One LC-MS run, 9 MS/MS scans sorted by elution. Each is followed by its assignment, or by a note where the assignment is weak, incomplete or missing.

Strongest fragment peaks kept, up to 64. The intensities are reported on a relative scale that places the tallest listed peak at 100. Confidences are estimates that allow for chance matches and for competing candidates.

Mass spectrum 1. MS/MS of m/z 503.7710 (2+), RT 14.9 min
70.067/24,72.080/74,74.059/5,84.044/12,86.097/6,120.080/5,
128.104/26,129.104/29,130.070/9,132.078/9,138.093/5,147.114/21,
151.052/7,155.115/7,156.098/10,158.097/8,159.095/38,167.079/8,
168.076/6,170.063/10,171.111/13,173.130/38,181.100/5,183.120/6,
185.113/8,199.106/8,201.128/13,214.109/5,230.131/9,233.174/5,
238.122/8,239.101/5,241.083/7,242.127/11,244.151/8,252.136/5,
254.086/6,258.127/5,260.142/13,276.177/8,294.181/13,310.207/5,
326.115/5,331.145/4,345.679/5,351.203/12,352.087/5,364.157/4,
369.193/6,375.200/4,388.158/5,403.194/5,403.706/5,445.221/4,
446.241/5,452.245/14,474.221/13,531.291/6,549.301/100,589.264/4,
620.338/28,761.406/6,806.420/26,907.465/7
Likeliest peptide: VTWAPTGFK, 99%
Elemental formula: C49H71N11O12
Measured neutral mass: 1005.527 Da
Assigned peaks:
147.114,y1
294.181,y2
351.203,y3
452.245,y4
549.301,y5
620.338,y6
806.420,y7
403.706,y7^2+
907.465,y8
201.128,b2
129.104,y1-H2O
531.291,y5-H2O
369.193,b3-H2O
173.130,a2
171.111,int(PT-CO)
181.100,int(PT-H2O)
199.106,int(PT)
230.131,int(WA-CO)
258.127,int(WA)
403.194,int(PTGF)
70.067,P immonium
72.080,V immonium
74.059,T immonium
120.080,F immonium

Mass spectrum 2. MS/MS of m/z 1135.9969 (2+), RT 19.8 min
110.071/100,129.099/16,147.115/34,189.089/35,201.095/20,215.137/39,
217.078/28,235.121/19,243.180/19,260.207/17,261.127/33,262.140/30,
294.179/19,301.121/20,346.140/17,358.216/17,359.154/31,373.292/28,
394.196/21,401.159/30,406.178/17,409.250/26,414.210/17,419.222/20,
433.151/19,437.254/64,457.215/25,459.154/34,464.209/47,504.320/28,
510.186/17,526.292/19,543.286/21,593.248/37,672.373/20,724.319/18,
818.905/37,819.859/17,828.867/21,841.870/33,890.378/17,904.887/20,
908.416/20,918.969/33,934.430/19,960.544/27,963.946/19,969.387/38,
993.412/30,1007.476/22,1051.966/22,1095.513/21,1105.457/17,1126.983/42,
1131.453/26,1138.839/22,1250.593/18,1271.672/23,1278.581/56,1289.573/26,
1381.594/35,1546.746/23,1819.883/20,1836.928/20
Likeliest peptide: ESEMIYHIQFPTSDEAMDK, 75%
Measured neutral mass: 2269.979 Da
Assigned peaks:
147.115,y1
262.140,y2
464.209,y4
593.248,y5
993.412,y9
1381.594,y12
217.078,b2
890.378,b7
1278.581,b10
129.099,y1-H2O
459.154,b4-H2O
1546.746,b13-NH3
189.089,a2
1250.593,a10
1126.983,precursor-H2O^2+
401.159,int(PTSD)
414.210,int(IYH)
433.151,int(TSDE)
110.071,H immonium

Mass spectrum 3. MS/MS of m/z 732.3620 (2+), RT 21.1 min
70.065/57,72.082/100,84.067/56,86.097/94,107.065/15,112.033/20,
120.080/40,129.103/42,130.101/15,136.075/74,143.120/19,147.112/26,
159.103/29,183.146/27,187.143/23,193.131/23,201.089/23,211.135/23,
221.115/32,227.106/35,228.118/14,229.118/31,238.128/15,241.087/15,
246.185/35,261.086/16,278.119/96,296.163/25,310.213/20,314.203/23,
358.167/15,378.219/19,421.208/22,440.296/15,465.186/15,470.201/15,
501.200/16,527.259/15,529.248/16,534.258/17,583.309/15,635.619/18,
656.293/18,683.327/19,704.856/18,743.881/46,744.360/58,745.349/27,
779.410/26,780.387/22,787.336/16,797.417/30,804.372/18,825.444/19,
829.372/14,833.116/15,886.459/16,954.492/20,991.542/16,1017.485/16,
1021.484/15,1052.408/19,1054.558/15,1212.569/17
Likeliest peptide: YNIFEHLEGDVK, 75%
Measured neutral mass: 1462.709 Da
Assigned peaks:
147.112,y1
246.185,y2
797.417,y7
278.119,b2
804.372,b6
129.103,y1-H2O
529.248,y5-H2O
779.410,y7-H2O
780.387,y7-NH3
261.086,b2-NH3
787.336,b6-NH3
527.259,int(IFEH)
72.082,V immonium
86.097,L/I immonium
120.080,F immonium
136.075,Y immonium

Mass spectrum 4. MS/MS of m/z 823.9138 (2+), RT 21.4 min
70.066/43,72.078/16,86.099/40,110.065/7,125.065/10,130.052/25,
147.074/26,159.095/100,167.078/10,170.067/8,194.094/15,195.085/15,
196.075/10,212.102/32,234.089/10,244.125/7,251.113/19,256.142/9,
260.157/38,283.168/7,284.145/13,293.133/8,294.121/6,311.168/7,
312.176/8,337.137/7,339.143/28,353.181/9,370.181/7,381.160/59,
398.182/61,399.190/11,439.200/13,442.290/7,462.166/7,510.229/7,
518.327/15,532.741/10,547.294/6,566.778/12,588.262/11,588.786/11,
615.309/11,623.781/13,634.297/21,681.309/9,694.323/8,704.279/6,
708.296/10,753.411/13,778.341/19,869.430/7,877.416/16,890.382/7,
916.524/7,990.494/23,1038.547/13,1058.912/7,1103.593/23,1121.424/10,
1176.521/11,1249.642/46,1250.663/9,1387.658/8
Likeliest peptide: NPWPNVDAHSGVLLQ, 99%
Elemental formula: C74H111N21O22
Measured neutral mass: 1645.813 Da
Assigned peaks:
147.074,y1
260.157,y2
753.411,y7
1038.547,y10
1249.642,y12
212.102,b2
398.182,b3
588.262,b11^2+
1387.658,b13
694.323,b13^2+
130.052,y1-NH3
194.094,b2-H2O
381.160,b3-NH3
370.181,a3
244.125,int(SGV)
311.168,int(PNV)
634.297,int(PNVDAH)
70.066,P immonium
72.078,V immonium
86.099,L/I immonium
399.190,b3 iso1
1250.663,y12 iso1

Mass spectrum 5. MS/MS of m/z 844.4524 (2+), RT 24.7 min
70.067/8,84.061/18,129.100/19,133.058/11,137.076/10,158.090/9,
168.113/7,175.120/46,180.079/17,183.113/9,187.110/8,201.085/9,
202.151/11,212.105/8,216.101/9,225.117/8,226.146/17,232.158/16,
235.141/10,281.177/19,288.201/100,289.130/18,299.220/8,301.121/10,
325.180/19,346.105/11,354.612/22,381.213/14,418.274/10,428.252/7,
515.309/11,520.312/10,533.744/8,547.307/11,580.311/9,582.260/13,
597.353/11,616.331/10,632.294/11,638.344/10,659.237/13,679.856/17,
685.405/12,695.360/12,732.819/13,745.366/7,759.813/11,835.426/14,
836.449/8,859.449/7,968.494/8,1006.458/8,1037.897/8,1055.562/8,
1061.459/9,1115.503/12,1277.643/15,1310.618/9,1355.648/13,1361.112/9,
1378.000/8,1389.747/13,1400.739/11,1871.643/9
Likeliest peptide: KGLFGNINLDNVDIR, 80%
Measured neutral mass: 1686.890 Da
Assigned peaks:
175.120,y1
288.201,y2
616.331,y5
1389.747,y12
695.360,y12^2+
1400.739,b13
158.090,y1-NH3
168.113,b2-H2O
428.252,b4-H2O
1055.562,b10-NH3
835.426,precursor-H2O^2+

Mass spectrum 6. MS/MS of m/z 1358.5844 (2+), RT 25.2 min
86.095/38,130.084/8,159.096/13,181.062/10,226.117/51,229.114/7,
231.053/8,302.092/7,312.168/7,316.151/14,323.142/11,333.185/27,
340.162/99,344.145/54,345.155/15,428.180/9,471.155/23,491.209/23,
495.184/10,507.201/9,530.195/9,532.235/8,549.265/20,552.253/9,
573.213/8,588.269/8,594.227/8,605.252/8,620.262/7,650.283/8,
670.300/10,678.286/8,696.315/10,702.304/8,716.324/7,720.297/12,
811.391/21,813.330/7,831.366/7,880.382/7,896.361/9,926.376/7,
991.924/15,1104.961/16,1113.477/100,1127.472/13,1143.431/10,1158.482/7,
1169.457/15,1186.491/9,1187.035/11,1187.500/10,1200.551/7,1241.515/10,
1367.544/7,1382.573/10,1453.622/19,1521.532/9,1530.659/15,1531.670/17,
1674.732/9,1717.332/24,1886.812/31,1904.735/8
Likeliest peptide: DDLFPQNPDGSPSFSDADYVDTWK, 90%
Elemental formula: C121H166N28O44
Measured neutral mass: 2715.154 Da
Assigned peaks:
333.185,y2
549.265,y4
811.391,y6
1530.659,y13
1674.732,y15
1886.812,y17
1113.477,y20^2+
1187.035,y21^2+
231.053,b2
344.145,b3
491.209,b4
588.269,b5
716.324,b6
1186.491,b11
130.084,y1-NH3
532.235,y4-NH3
991.924,y18-H2O^2+
1104.961,y20-NH3^2+
813.330,b7-NH3
1169.457,b11-NH3
316.151,a3
226.117,int(PQ)
229.114,int(DL)
302.092,int(DAD)
340.162,int(PQN)
605.252,int(PSFSDA)
86.095,L/I immonium
1187.500,b11 iso1
1531.670,y13 iso1

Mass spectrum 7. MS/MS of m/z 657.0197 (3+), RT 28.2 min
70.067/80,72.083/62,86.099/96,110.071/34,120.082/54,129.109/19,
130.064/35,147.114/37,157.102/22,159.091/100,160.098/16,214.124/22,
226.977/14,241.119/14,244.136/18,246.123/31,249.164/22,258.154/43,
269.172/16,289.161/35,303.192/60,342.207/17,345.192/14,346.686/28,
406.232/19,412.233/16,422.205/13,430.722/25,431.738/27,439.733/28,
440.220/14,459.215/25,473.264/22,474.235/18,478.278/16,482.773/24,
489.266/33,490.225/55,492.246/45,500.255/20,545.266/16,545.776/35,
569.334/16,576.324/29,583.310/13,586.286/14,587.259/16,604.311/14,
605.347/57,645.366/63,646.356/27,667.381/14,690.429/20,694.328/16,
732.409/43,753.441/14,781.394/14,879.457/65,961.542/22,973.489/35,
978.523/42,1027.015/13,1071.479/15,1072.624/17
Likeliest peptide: LPGISHLSWVFSGVNVEK, 90%
Elemental formula: C92H141N23O25
Measured neutral mass: 1968.037 Da
Assigned peaks:
147.114,y1
489.266,y4
645.366,y6
732.409,y7
879.457,y8
440.220,y8^2+
978.523,y9
605.347,b6
258.154,y2-H2O
130.064,y2-NH3^2+
1072.624,b10-H2O
214.124,int(VN)
70.067,P immonium
72.083,V immonium
86.099,L/I immonium
110.071,H immonium
120.082,F immonium
159.091,W immonium

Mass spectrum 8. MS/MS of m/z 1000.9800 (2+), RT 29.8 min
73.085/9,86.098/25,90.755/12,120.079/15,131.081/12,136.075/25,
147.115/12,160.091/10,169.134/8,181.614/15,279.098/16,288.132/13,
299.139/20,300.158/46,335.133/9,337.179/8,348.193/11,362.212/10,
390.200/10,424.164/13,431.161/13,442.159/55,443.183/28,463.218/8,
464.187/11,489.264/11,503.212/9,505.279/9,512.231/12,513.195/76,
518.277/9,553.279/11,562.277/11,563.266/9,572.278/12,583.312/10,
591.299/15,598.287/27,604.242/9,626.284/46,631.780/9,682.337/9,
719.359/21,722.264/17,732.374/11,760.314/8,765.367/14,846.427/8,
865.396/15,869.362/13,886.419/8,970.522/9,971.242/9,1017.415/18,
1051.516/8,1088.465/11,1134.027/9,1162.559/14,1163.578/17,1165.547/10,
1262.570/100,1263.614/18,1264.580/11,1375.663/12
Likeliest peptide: DYYALIPDWVTTSDDVK, 99%
Elemental formula: C92H133N19O31
Measured neutral mass: 1999.945 Da
Assigned peaks:
147.115,y1
563.266,y5
765.367,y7
1165.547,y10
1262.570,y11
631.780,y11^2+
1375.663,y12
279.098,b2
442.159,b3
513.195,b4
626.284,b5
846.427,y8-H2O
424.164,b3-H2O
598.287,a5
348.193,int(YAL)
86.098,L/I immonium
136.075,Y immonium

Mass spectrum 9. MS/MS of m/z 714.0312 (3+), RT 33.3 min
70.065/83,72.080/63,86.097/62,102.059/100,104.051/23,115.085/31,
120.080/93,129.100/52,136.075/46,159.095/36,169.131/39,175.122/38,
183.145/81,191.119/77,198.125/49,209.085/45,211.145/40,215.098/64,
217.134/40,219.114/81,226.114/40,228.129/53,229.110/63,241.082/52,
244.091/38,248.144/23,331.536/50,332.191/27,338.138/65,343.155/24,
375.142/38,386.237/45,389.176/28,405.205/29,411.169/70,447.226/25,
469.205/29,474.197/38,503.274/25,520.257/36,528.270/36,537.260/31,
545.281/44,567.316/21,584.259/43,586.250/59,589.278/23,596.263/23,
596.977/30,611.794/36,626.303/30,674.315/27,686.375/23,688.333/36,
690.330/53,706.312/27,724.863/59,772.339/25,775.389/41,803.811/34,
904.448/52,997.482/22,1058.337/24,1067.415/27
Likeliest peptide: AFIMDQVLPQYLSEWATK, 85%
Elemental formula: C100H150N22O28S
Measured neutral mass: 2139.072 Da
Assigned peaks:
997.482,y8
611.794,y10^2+
690.330,y17^3+
332.191,b3
706.312,b6
129.100,y1-H2O
343.155,int(DQV)
389.176,int(PQY)
405.205,int(QYL)
474.197,int(MDQV)
70.065,P immonium
72.080,V immonium
86.097,L/I immonium
104.051,M immonium
120.080,F immonium
136.075,Y immonium

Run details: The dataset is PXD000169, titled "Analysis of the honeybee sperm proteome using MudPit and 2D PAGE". Source species: Apis mellifera. Sample conditions: material: sperm; time: adult male, 2-3 weeks after emergence; method: MudPIT, strong cation exchange then C18, Agilent QTOF. Digested with trypsin.